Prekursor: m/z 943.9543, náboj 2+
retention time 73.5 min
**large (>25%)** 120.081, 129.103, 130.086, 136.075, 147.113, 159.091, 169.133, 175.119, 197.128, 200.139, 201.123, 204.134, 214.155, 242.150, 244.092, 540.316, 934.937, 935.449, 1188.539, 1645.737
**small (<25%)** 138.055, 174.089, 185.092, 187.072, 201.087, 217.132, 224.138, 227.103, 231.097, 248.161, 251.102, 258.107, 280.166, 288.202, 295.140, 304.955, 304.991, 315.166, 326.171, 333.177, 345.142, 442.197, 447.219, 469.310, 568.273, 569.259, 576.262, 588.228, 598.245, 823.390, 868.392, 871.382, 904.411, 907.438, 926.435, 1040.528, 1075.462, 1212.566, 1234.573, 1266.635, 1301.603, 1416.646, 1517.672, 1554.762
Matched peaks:
129.103	y1-H2O
136.075	Y immonium
214.155	a2
147.113	y1
204.134	y2
935.449	precursor-NH3^2
242.150	b2
934.937	precursor-H2O^2
130.086	y1-NH3
1188.539	y10
244.092	int QD
598.245	y5
568.273	b5-H2O
1416.646	y12
569.259	b5-NH3
1075.462	y9
333.177	y3
224.138	b2-H2O
447.219	y4
345.142	int TQD
326.171	b3-NH3
187.072	int EG
315.166	y3-H2O
1554.762	b13
823.390	y14^2
251.102	int SY
Best hit: QLTQDLLNSYIENEGK + a sodium ion in place of a proton (+21.982 Da) (site open) (90%)
Protein match: Heat shock 70 kDa protein 4L (Hspa4l, P48722); Measured neutral mass: 1885.894 Da

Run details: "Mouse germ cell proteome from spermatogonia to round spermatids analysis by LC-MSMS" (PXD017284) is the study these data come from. The sample originates from Mus musculus. Recorded for this sample: material: male germ cells; time: round spermatids; fraction: fraction 1. The proteins underwent trypsin digestion. Mass spectrometer Q Exactive HF, fragmentation HCD.